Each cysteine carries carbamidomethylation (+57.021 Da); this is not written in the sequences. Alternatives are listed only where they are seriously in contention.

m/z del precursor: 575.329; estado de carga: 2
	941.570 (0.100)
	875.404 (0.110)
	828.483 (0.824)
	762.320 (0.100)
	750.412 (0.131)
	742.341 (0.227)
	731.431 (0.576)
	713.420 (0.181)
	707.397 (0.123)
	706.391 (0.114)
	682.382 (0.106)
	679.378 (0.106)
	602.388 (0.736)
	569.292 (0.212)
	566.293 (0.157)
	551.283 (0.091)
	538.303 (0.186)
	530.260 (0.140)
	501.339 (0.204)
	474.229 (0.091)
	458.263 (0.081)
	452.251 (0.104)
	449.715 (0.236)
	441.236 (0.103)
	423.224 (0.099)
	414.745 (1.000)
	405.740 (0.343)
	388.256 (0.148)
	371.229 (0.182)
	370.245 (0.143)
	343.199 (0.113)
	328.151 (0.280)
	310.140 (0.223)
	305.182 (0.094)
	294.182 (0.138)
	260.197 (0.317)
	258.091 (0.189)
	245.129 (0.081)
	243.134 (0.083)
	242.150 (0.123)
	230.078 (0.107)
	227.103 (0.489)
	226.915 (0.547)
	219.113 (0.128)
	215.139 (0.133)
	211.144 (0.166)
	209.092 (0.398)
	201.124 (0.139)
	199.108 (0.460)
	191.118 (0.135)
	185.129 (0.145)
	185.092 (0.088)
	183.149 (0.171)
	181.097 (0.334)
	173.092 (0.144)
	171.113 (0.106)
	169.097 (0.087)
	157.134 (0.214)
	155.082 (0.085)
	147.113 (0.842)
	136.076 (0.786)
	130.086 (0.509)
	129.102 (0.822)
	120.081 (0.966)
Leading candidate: [-17.0265]-QPLPETLQLK (confidence 0.99)
Explained intensity: 63% | Backbone bonds with an ion: 8 of 9 | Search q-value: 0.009
Annotation: 147.113 (y1), 260.197 (y2), 388.256 (y3), 501.339 (y4), 602.388 (y5), 731.431 (y6), 828.483 (y7), 414.745 (y7++), 941.570 (y8), 209.092 (b2), 129.102 (y1-H2O), 130.086 (y1-NH3), 370.245 (y3-H2O), 371.229 (y3-NH3), 713.420 (y6-H2O), 405.740 (y7-H2O++), 530.260 (b5-H2O), 181.097 (a2), 294.182 (a3), 183.149 (PL-CO internal), 199.108 (PE-CO internal), 211.144 (PL internal), 215.139 (TL internal), 227.103 (PE internal), 242.150 (LQ internal), 310.140 (PET-H2O internal), 328.151 (PET internal), 343.199 (TLQ internal), 441.236 (LPET internal), 569.292 (PETLQ internal), 682.382 (PETLQL internal)

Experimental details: The protease here was trypsin. Acquisition: HCD on Orbitrap Exploris 480.